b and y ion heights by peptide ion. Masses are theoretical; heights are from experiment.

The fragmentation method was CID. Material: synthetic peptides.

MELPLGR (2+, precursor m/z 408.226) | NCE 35
Mz 175.119 Int 12 [y1],
Mz 221.642 Int 19 [y4^2],
Mz 232.140 Int 18 [y2],
Mz 261.090 Int 683 [b2],
Mz 278.184 Int 72 [y5^2],
Mz 342.706 Int 2 [y6^2],
Mz 345.224 Int 18 [y3],
Mz 374.174 Int 493 [b3],
Mz 442.277 Int 1000 [y4],
Mz 471.227 Int 7 [b4],
Mz 555.361 Int 915 [y5],
Mz 584.311 Int 12 [b5],
Mz 641.333 Int 8 [b6],
Mz 684.404 Int 180 [y6]

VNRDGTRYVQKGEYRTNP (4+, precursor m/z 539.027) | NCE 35
Mz 214.119 Int 4 [b2],
Mz 230.114 Int 5 [y2],
Mz 243.127 Int 3 [b4^2],
Mz 244.135 Int 1 [y4^2],
Mz 267.144 Int 1 [b7^3],
Mz 271.638 Int 1 [b5^2],
Mz 321.498 Int 6 [b8^3],
Mz 322.162 Int 2 [b6^2],
Mz 322.166 Int 2 [y8^3],
Mz 331.161 Int 3 [y3],
Mz 354.521 Int 6 [b9^3],
Mz 364.853 Int 2 [y9^3],
Mz 370.220 Int 28 [b3],
Mz 390.188 Int 6 [y6^2],
Mz 397.207 Int 26 [b10^3],
Mz 400.212 Int 83 [b7^2],
Mz 418.698 Int 39 [y7^2],
Mz 452.230 Int 5 [y11^3],
Mz 458.913 Int 116 [b12^3],
Mz 481.744 Int 169 [b8^2],
Mz 482.746 Int 105 [y8^2],
Mz 485.247 Int 871 [b4],
Mz 487.262 Int 117 [y4],
Mz 501.927 Int 209 [b13^3],
Mz 504.264 Int 27 [y12^3],
Mz 531.278 Int 107 [b9^2],
Mz 542.268 Int 5 [b5],
Mz 546.775 Int 27 [y9^2],
Mz 556.281 Int 21 [b14^3],
Mz 595.296 Int 510 [y15^3],
Mz 595.307 Int 510 [b10^2],
Mz 596.309 Int 455 [y10^2],
Mz 641.998 Int 130 [b16^3],
Mz 643.316 Int 25 [b6],
Mz 650.326 Int 361 [y5],
Mz 659.355 Int 1000 [b11^2],
Mz 677.841 Int 67 [y11^2],
Mz 685.344 Int 14 [y17^3],
Mz 687.865 Int 11 [b12^2],
Mz 752.387 Int 54 [b13^2],
Mz 779.368 Int 148 [y6],
Mz 799.417 Int 2 [b7],
Mz 806.416 Int 3 [y13^2],
Mz 836.390 Int 466 [y7],
Mz 892.440 Int 6 [y15^2],
Mz 962.480 Int 2 [b8],
Mz 962.493 Int 2 [b16^2],
Mz 964.485 Int 29 [y8],
Mz 1019.514 Int 3 [b17^2],
Mz 1061.549 Int 1 [b9],
Mz 1092.543 Int 1 [y9]

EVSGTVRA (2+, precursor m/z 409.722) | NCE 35
Mz 223.640 Int 15 [y4^2],
Mz 229.118 Int 317 [b2],
Mz 246.156 Int 708 [y2],
Mz 252.150 Int 15 [y5^2],
Mz 295.666 Int 913 [y6^2],
Mz 316.150 Int 47 [b3],
Mz 345.201 Int 794 [y7^2],
Mz 345.224 Int 794 [y3],
Mz 365.198 Int 106 [b7^2],
Mz 373.172 Int 39 [b4],
Mz 446.272 Int 250 [y4],
Mz 474.219 Int 21 [b5],
Mz 503.294 Int 377 [y5],
Mz 573.288 Int 35 [b6],
Mz 590.326 Int 1000 [y6],
Mz 689.394 Int 21 [y7],
Mz 729.389 Int 4 [b7]

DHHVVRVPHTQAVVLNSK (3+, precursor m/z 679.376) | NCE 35
Mz 231.140 Int 6 [y4^2],
Mz 234.145 Int 28 [y2],
Mz 245.114 Int 132 [b4^2],
Mz 253.093 Int 173 [b2],
Mz 330.208 Int 27 [y6^2],
Mz 348.188 Int 41 [y3],
Mz 390.152 Int 59 [b3],
Mz 422.233 Int 18 [b7^2],
Mz 461.272 Int 73 [y4],
Mz 480.280 Int 25 [y9^2],
Mz 489.220 Int 52 [b4],
Mz 539.289 Int 66 [b9^2],
Mz 560.340 Int 105 [y5],
Mz 588.289 Int 144 [b5],
Mz 589.812 Int 203 [b10^2],
Mz 597.336 Int 151 [y11^2],
Mz 646.870 Int 146 [y12^2],
Mz 653.842 Int 315 [b11^2],
Mz 689.360 Int 74 [b12^2],
Mz 724.920 Int 103 [y13^2],
Mz 730.446 Int 131 [y7],
Mz 738.895 Int 121 [b13^2],
Mz 744.390 Int 69 [b6],
Mz 774.454 Int 541 [y14^2],
Mz 788.429 Int 145 [b14^2],
Mz 823.989 Int 713 [y15^2],
Mz 843.458 Int 106 [b7],
Mz 844.971 Int 114 [b15^2],
Mz 858.504 Int 65 [y8],
Mz 892.518 Int 1000 [y16^2],
Mz 901.992 Int 61 [b16^2],
Mz 940.511 Int 23 [b8],
Mz 945.508 Int 224 [b17^2],
Mz 959.552 Int 81 [y9],
Mz 1077.570 Int 22 [b9],
Mz 1096.611 Int 16 [y10],
Mz 1178.618 Int 5 [b10],
Mz 1193.664 Int 30 [y11],
Mz 1292.732 Int 10 [y12],
Mz 1377.714 Int 1 [b12],
Mz 1575.850 Int 2 [b14]

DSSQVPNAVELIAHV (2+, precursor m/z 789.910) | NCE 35
Mz 255.145 Int 6 [y2],
Mz 290.098 Int 3 [b3],
Mz 326.182 Int 25 [y3],
Mz 418.157 Int 53 [b4],
Mz 426.253 Int 2 [y8^2],
Mz 439.266 Int 20 [y4],
Mz 483.274 Int 11 [y9^2],
Mz 517.225 Int 305 [b5],
Mz 531.801 Int 14 [y10^2],
Mz 552.350 Int 21 [y5],
Mz 581.335 Int 11 [y11^2],
Mz 614.278 Int 6 [b6],
Mz 645.364 Int 31 [y12^2],
Mz 681.393 Int 51 [y6],
Mz 688.880 Int 63 [y13^2],
Mz 728.321 Int 5 [b7],
Mz 731.370 Int 40 [b14^2],
Mz 732.396 Int 10 [y14^2],
Mz 780.461 Int 26 [y7],
Mz 799.358 Int 7 [b8],
Mz 851.499 Int 10 [y8],
Mz 898.427 Int 27 [b9],
Mz 965.541 Int 15 [y9],
Mz 1027.469 Int 14 [b10],
Mz 1062.594 Int 1000 [y10],
Mz 1140.553 Int 21 [b11],
Mz 1161.663 Int 116 [y11],
Mz 1253.637 Int 24 [b12],
Mz 1289.721 Int 4 [y12],
Mz 1324.674 Int 9 [b13],
Mz 1376.753 Int 1 [y13],
Mz 1461.733 Int 1 [b14]

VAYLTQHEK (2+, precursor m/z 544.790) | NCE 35
Mz 171.113 Int 34 [b2],
Mz 271.140 Int 1 [y4^2],
Mz 276.155 Int 48 [y2],
Mz 321.664 Int 7 [y5^2],
Mz 334.176 Int 175 [b3],
Mz 378.206 Int 34 [y6^2],
Mz 407.216 Int 1 [b7^2],
Mz 413.214 Int 75 [y3],
Mz 447.260 Int 42 [b4],
Mz 459.738 Int 1000 [y7^2],
Mz 471.738 Int 2 [b8^2],
Mz 495.256 Int 310 [y8^2],
Mz 548.308 Int 3 [b5],
Mz 642.321 Int 634 [y5],
Mz 676.366 Int 17 [b6],
Mz 755.405 Int 371 [y6],
Mz 813.425 Int 87 [b7],
Mz 918.468 Int 364 [y7],
Mz 942.468 Int 74 [b8],
Mz 989.505 Int 45 [y8]

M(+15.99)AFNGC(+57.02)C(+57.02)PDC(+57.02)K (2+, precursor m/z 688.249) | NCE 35
Mz 219.080 Int 45 [b2],
Mz 307.143 Int 122 [y2],
Mz 340.131 Int 3 [y5^2],
Mz 366.148 Int 84 [b3],
Mz 420.146 Int 4 [y6^2],
Mz 422.170 Int 20 [y3],
Mz 448.657 Int 2 [y7^2],
Mz 480.191 Int 76 [b4],
Mz 505.678 Int 10 [y8^2],
Mz 519.223 Int 343 [y4],
Mz 537.213 Int 24 [b5],
Mz 579.212 Int 49 [y9^2],
Mz 614.731 Int 13 [y10^2],
Mz 679.254 Int 1000 [y5],
Mz 697.243 Int 15 [b6],
Mz 839.284 Int 76 [y6],
Mz 857.274 Int 90 [b7],
Mz 896.306 Int 217 [y7],
Mz 954.327 Int 8 [b8],
Mz 1010.349 Int 259 [y8],
Mz 1069.354 Int 151 [b9],
Mz 1157.417 Int 136 [y9],
Mz 1228.454 Int 22 [y10],
Mz 1229.384 Int 45 [b10]

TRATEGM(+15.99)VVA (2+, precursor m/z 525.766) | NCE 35
Mz 189.123 Int 47 [y2],
Mz 258.156 Int 9 [b2],
Mz 288.192 Int 9 [y3],
Mz 329.193 Int 3 [b3],
Mz 382.174 Int 6 [b7^2],
Mz 430.241 Int 16 [b4],
Mz 431.708 Int 235 [b8^2],
Mz 435.227 Int 5 [y4],
Mz 475.242 Int 1 [y9^2],
Mz 481.242 Int 1000 [b9^2],
Mz 492.249 Int 11 [y5],
Mz 559.283 Int 19 [b5],
Mz 616.305 Int 3 [b6],
Mz 621.291 Int 4 [y6],
Mz 722.339 Int 2 [y7],
Mz 763.340 Int 32 [b7],
Mz 793.376 Int 11 [y8],
Mz 862.409 Int 203 [b8],
Mz 949.477 Int 1 [y9],
Mz 961.477 Int 2 [b9]